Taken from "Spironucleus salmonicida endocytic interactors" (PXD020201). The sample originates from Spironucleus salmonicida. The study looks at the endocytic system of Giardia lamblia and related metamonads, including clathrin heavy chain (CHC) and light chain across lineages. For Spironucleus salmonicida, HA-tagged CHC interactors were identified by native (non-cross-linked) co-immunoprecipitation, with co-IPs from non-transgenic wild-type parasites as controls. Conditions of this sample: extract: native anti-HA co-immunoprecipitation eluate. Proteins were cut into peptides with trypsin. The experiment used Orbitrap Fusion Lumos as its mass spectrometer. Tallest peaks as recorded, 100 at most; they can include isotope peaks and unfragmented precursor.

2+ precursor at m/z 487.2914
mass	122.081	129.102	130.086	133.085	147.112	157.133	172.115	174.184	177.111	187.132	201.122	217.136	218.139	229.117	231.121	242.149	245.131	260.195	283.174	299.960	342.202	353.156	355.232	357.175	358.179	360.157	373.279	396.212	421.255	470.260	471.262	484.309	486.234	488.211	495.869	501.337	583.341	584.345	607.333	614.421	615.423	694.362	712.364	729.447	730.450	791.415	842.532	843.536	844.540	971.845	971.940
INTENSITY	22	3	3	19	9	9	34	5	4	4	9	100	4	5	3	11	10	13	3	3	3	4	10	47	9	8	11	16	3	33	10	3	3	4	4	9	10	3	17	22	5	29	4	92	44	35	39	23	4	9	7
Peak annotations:
217.136 → a2+
729.447 → y6+
357.175 → int DIQ
730.450 → y6+ 13C
842.532 → y7+
470.260 → int LDIQ
843.536 → y7+ 13C
614.421 → y5+
260.195 → y2+
373.279 → y3+
242.149 → int IQ
355.232 → int IQL
471.262 → int LDIQ 13C
245.131 → b2+
358.179 → int DIQ 13C
501.337 → y4+
147.112 → y1+
201.122 → int LD-CO
360.157 → b3+
615.423 → y5+ 13C
229.117 → int LD
218.139 → a2+ 13C
844.540 → y7+ 13C2
342.202 → int LDI
484.309 → y4-NH3+
130.086 → y1-NH3+
129.102 → y1-H2O+
Leading candidate: MLDIQLIK
Estimated confidence: firm
Cleavages seen: 7 of 7 | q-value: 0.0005 | Precursor neutral mass: 972.568 Da